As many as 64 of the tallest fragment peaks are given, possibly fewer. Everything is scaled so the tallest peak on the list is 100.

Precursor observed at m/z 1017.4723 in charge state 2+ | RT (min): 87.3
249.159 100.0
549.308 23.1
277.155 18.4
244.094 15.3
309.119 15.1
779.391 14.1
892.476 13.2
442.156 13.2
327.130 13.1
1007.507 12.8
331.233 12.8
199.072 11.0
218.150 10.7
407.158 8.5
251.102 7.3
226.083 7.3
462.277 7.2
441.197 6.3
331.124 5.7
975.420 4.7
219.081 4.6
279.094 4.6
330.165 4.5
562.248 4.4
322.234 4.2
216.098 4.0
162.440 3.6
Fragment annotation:
y2 +AK: 218.15
y3 +L: 331.23
y4 +M: 462.28
y5 +S: 549.31
y7 +TE: 779.39
y8 +I: 892.48
y9 +D: 1007.51
b2 +YI: 277.16
a2: 249.16
internal-SQ: 216.10
internal-SM: 219.08
internal-QD: 244.09
internal-IES: 330.17
internal-SQD: 331.12
internal-QDY: 407.16
Likeliest peptide: YIESQDYQDITESMLAK, 99%
PTMs: none; Elemental formula: C88H136N20O33S; Calculated mass: 2032.9299 Da; Mass error: +0.1 ppm; Explained intensity: 73%; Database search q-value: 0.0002; Protein: Tetratricopeptide (TPR) repeat family protein (BG04_2590, A0A0B6A8Q8); Residues: 813-829; Species: Priestia megaterium; Neutral mass: 2032.930 Da

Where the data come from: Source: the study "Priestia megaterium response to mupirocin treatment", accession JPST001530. The analysed material came from Priestia megaterium NBRC 15308 = ATCC 14581. Conditions of this sample: strain: NBRC 15308 (ATCC 14581). The digesting enzyme was trypsin. Instrument = Q Exactive.